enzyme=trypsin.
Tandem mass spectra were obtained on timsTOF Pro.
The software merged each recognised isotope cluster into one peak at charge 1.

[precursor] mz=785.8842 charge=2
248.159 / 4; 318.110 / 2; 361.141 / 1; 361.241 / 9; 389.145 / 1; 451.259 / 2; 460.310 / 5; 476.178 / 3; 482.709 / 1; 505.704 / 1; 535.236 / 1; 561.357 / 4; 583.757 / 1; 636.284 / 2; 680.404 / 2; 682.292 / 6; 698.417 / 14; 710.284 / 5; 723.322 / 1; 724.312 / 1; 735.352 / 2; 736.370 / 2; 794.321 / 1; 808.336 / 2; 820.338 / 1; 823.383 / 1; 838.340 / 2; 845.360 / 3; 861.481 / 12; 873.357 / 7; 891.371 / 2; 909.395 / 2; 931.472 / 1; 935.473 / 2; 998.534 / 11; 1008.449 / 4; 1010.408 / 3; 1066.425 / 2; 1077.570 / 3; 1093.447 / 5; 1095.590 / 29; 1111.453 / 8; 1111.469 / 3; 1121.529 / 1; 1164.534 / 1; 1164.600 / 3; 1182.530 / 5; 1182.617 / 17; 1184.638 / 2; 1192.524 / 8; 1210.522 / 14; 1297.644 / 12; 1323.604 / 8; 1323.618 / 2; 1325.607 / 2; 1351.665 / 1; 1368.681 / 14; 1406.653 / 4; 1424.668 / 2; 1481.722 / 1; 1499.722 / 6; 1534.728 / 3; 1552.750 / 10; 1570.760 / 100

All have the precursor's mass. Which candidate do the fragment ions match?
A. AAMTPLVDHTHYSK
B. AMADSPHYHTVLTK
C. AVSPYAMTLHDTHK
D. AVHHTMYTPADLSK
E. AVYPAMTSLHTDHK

B
Count of matched b and y ions: 3 for A, 19 for B, 2 for C, 2 for D and 2 for E.

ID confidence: 0.99
Fragment annotation: 248.16: y2, 361.24: y3, 460.31: y4, 561.36: y5, 698.42: y6, 861.48: y7, 998.53: y8, 1095.59: y9, 1182.62: y10, 1297.64: y11, 1368.68: y12, 1499.72: y13, 389.15: b4, 476.18: b5, 710.28: b7, 873.36: b8, 1010.41: b9, 505.70: b9++, 1111.45: b10, 1210.52: b11, 1323.60: b12, 680.40: y6-H2O, 1077.57: y9-H2O, 1164.60: y10-H2O, 1351.67: y12-NH3, 1481.72: y13-H2O, 1093.45: b10-H2O, 1406.65: b13-H2O, 682.29: a7, 845.36: a8, 1182.53: a11, 1570.76: prec, 318.11: internal-MAD, 535.24: internal-PHYH, 636.28: internal-PHYHT, 735.35: internal-PHYHTV